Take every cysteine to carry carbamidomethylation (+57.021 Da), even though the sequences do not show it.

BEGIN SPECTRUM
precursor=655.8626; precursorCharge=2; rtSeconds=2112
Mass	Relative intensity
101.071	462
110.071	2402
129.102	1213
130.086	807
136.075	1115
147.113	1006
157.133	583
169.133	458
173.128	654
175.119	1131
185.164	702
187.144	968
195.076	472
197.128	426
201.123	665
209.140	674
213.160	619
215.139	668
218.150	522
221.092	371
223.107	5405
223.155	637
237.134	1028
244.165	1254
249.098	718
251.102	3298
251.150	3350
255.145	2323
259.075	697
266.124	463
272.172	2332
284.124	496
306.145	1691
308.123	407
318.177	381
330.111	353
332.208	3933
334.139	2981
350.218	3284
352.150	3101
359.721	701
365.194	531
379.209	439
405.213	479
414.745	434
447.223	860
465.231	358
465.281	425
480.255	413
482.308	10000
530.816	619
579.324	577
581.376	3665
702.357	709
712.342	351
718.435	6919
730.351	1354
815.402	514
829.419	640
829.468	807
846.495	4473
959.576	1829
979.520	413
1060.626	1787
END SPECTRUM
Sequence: SYTLQHVPIPR (confidence 99%)
Modified residues: none
Bonds covered: 8 of 10
Protein match: Glycine N-acyltransferase (GLYAT, Q6IB77)
Taxon: Homo sapiens
Measured neutral mass: 1309.711 Da
Order taken from the database: S1-Y2, P8-I9
Ions assigned:
101.071,Q immonium
110.071,H immonium
136.075,Y immonium
169.133,int. VP-CO
175.119,y_1
187.144,int. TL-CO
197.128,int. VP
209.140,int. HV-CO
215.139,int. TL
223.107,a_2
237.134,int. HV
251.102,b_2
255.145,y_2-NH3
266.124,int. QH
272.172,y_2
334.139,b_3-H2O
352.150,b_3
359.721,y_6++
365.194,int. QHV
379.209,int. LQH
447.223,b_4-H2O
465.231,b_4
465.281,y_4-NH3
480.255,int. TLQH
482.308,y_4
530.816,y_9++
581.376,y_5
702.357,a_6
712.342,b_6-H2O
718.435,y_6
730.351,b_6
829.419,b_7
829.468,y_7-NH3
846.495,y_7
959.576,y_8
1060.626,y_9

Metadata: This one is from Homo sapiens. Dissociation method: HCD.